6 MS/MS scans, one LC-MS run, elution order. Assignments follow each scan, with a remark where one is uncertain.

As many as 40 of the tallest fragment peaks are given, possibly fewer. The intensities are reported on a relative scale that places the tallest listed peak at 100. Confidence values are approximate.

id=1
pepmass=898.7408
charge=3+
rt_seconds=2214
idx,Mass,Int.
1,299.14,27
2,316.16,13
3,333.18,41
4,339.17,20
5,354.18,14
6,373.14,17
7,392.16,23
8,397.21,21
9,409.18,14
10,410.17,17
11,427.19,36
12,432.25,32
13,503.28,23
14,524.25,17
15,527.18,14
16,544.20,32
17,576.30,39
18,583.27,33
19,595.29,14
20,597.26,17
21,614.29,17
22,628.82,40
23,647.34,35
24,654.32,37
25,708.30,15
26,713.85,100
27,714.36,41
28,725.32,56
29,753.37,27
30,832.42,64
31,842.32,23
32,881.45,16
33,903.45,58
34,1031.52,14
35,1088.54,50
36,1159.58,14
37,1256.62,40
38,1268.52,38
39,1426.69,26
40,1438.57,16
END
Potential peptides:
1. GPSGQP(+15.99)GQP(+15.99)GSDGNP(+15.99)GPAGQAGQAGSVGEK - likely
Fragment matches: {"b4": 299.14, "y3": 333.18, "internal P(+15.99)GPA": 339.17, "internal PAGQ": 354.18, "internal P(+15.99)GSD": 373.14, "b5-H2O": 409.18, "b5-NH3": 410.17, "b5": 427.19, "y4": 432.25, "internal P(+15.99)GPAGQ": 524.25, "internal P(+15.99)GSDGN": 544.20, "y6": 576.30, "b7": 597.26, "y14^2": 628.82, "y7": 647.34, "b8-NH3": 708.30, "y16^2": 713.85, "b8": 725.32, "y9": 832.42, "y10": 903.45, "y11": 1031.52, "y12": 1088.54, "y13": 1159.58, "y14": 1256.62, "b14": 1268.52, "y16": 1426.69}

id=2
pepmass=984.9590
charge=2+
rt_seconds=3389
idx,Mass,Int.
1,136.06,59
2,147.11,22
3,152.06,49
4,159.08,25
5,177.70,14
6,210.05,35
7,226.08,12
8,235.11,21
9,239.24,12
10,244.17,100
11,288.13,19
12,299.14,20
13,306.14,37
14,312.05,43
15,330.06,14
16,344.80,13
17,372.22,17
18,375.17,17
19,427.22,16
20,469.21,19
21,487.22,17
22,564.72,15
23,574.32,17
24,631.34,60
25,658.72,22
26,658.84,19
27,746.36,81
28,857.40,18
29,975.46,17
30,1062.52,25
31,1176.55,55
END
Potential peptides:
1. SAFSADNVNSTQN(+0.98)GTTGAPK as its M+1 isotope - very likely
PTMs: deamidation on N13
Protein: Transmembrane and coiled-coil domains protein 2 (C15H9.4, Q18025)
Protein positions: 149-168
Fragment matches: {"y1": 147.11, "b2": 159.08, "internal FS": 235.11, "y2": 244.17, "b3-H2O": 288.13, "b3": 306.14, "y4": 372.22, "b4-H2O": 375.17, "y6": 574.32, "y7": 631.34, "y8": 746.36, "y9-NH3": 857.40, "y12": 1176.55}

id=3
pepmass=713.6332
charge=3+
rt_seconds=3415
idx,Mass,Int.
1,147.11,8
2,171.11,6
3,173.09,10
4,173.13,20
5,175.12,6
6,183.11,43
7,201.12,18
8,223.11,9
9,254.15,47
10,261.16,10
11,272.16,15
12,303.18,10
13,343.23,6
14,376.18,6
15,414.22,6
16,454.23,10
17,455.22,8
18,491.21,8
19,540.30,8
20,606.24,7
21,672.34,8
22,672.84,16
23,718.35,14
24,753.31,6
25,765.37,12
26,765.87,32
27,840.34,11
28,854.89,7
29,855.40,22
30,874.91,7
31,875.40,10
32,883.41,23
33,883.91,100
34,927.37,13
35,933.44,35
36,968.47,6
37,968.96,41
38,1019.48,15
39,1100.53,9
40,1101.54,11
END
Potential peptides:
1. YLHQGC(+57.02)TTSYSSFDDDNK as its M+1 isotope - very likely
PTMs: carbamidomethylation on C6
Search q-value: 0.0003
Protein: Germline survival defective-1 (gls-1, Q8I4M5)
Protein positions: 771-788
Fragment matches: {"y1": 147.11, "y2": 261.16, "y3": 376.18, "b3": 414.22, "y4": 491.21, "y5": 606.24, "y6": 753.31, "y7": 840.34, "y8": 927.37}

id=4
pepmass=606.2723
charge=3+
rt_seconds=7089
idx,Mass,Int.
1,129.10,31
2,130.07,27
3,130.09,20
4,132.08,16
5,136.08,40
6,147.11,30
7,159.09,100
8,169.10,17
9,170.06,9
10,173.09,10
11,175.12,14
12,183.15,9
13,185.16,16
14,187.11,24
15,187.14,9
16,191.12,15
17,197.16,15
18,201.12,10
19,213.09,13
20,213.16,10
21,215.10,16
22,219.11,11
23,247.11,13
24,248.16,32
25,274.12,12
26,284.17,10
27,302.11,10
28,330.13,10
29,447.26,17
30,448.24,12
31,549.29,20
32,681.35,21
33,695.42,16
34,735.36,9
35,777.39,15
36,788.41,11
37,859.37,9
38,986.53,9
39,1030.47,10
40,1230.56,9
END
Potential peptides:
1. VDDWAAETATWTAETK with a sodium ion in place of a proton (+21.982 Da); the site is not settled - very likely
Protein: Small ribosomal subunit protein uS2 (rps-0, P46769)
Protein positions: 247-262
Fragment matches: {"y1-H2O": 129.10, "y1-NH3": 130.09, "y1": 147.11, "imm W": 159.09, "internal TA": 173.09, "a2": 187.11, "b2": 215.10, "y2": 248.16, "internal DW-CO": 274.12, "internal DW": 302.11, "b3": 330.13, "y4": 448.24, "y5": 549.29, "y6": 735.36, "y15^2": 859.37, "y11": 1230.56}

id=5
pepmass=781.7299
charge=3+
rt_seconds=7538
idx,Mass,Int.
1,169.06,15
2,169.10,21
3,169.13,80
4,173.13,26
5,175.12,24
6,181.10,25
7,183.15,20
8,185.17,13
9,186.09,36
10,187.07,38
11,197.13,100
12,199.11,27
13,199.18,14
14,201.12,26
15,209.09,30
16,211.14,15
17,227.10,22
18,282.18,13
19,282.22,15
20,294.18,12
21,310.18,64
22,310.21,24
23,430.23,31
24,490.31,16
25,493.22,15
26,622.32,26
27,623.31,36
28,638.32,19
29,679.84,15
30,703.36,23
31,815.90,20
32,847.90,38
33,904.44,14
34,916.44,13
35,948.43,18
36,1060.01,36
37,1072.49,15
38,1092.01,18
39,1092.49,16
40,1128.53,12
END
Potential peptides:
1. EPIPVIPTVHYNM(+15.99)GGVPTN(+0.98)YK - likely
2. EPIPVIPTVHYN(+0.98)M(+15.99)GGVPTNYK - long shot
The fragments leave the site open.
Fragment matches (top candidate): {"a2": 199.11, "b2-H2O": 209.09, "b2": 227.10, "y2": 310.18, "internal IPV": 310.21, "y5": 623.31, "y15-CH4SO^2": 815.90, "y15^2": 847.90, "y16^2": 904.44}

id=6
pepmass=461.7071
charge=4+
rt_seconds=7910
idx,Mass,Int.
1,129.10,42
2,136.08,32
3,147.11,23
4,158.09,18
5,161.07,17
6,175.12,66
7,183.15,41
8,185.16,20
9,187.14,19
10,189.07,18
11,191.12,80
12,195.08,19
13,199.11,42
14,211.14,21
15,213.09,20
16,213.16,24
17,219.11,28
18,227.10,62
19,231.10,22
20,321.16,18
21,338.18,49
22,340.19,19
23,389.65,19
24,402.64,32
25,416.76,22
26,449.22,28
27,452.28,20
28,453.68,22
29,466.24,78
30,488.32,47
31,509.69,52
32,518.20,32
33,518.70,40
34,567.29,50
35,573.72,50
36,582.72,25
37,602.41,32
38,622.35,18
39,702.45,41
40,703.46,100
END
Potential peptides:
1. EEPLEADVDQLTQYR and a calcium ion in place of two protons (+37.947 Da), position not fixed by the fragments - toss-up
Fragment matches: {"imm Y": 136.08, "y1-NH3": 158.09, "y1": 175.12, "a2": 231.10, "y2-NH3": 321.16, "y2": 338.18, "internal EPL": 340.19, "y3-NH3": 449.22, "y3": 466.24, "y4": 567.29}

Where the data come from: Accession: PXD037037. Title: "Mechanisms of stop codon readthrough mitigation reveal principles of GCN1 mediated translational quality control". The study's record names Caenorhabditis elegans and Homo sapiens. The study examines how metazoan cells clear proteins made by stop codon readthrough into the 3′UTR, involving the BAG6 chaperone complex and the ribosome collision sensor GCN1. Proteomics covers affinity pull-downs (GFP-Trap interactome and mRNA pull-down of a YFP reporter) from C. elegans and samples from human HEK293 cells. The digesting enzyme was trypsin. The fragmentation method was HCD, and the measurements were made on Q Exactive HF.